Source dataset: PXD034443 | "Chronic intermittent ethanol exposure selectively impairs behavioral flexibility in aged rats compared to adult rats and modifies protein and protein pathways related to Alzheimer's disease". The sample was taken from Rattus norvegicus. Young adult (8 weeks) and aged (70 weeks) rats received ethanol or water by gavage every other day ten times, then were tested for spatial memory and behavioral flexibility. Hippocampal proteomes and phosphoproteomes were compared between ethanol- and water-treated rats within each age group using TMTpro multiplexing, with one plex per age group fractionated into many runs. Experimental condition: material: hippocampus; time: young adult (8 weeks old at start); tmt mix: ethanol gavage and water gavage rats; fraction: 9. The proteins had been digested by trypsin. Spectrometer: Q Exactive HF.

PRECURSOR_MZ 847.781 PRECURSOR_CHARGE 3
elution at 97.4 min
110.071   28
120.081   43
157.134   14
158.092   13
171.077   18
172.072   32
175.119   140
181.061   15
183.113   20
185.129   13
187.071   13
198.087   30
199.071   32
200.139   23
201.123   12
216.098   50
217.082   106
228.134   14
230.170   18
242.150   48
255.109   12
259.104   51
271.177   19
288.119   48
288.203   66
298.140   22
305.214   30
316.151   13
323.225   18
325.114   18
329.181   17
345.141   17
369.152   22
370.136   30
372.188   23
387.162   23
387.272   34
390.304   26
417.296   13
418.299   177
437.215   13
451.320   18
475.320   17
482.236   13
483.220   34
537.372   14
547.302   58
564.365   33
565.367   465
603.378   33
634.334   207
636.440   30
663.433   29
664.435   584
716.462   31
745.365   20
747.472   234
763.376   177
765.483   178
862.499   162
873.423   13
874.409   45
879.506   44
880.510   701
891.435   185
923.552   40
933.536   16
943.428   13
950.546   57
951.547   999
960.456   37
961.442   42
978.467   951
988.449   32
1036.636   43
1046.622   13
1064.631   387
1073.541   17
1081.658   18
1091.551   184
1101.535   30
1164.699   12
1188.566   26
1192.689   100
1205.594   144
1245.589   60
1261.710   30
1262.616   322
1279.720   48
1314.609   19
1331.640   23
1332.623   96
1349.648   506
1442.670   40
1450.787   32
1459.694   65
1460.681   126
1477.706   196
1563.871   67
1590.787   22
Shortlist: {"(tmtpro)-LFVTDALQSGNISQESC(cam)VLR": 0.99}
Chemical formula: C103[13C]7H182N28[15N]2O36S
Calculated mass: 2540.3229 Da
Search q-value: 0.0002
From protein: Complex I assembly factor TMEM126B, mitochondrial (Tmem126b, B2RZD2)
Position in protein: 123-142
Organism: Rattus norvegicus
Precursor neutral mass: 2540.321 Da
Identified fragments:
F immonium: 120.081
internal AL-CO: 157.134
y1-NH3: 158.092
internal GN: 172.072
y1: 175.119
internal VT-H2O: 183.113
internal AL: 185.129
internal DA: 187.071
internal QS-H2O: 198.087
internal TD-H2O: 199.071
internal NI-CO: 200.139
internal VT: 201.123
internal QS: 216.098
internal TD: 217.082
internal NI: 228.134
internal LQ: 242.150
internal SGN: 259.104
y2-NH3: 271.177
internal TDA: 288.119
y2: 288.203
internal VTD-H2O: 298.140
cleaved tag: 305.214
internal VTD: 316.151
internal LQS: 329.181
internal SQE: 345.141
internal SGNI: 372.188
internal QSGN: 387.162
y3: 387.272
a1: 390.304
b1: 418.299
y7-H2O^2: 437.215
a2: 537.372
y4: 547.302
b2: 565.367
y5: 634.334
a3: 636.440
b3: 664.435
y6-H2O: 745.365
b4-H2O: 747.472
y6: 763.376
b4: 765.483
b5-H2O: 862.499
y7-H2O: 873.423
y7-NH3: 874.409
b5: 880.510
y7: 891.435
a6: 923.552
b6-H2O: 933.536
b6: 951.547
y8-H2O: 960.456
y8-NH3: 961.442
y8: 978.467
a7: 1036.636
b7-H2O: 1046.622
b7: 1064.631
y9-H2O: 1073.541
y9: 1091.551
a8: 1164.699
y10-NH3: 1188.566
b8: 1192.689
y10: 1205.594
y11-NH3: 1245.589
b9-H2O: 1261.710
y11: 1262.616
b9: 1279.720
y12-H2O: 1331.640
y12-NH3: 1332.623
y12: 1349.648
b11: 1450.787
y13-H2O: 1459.694
y13-NH3: 1460.681
y13: 1477.706
b12: 1563.871
y14: 1590.787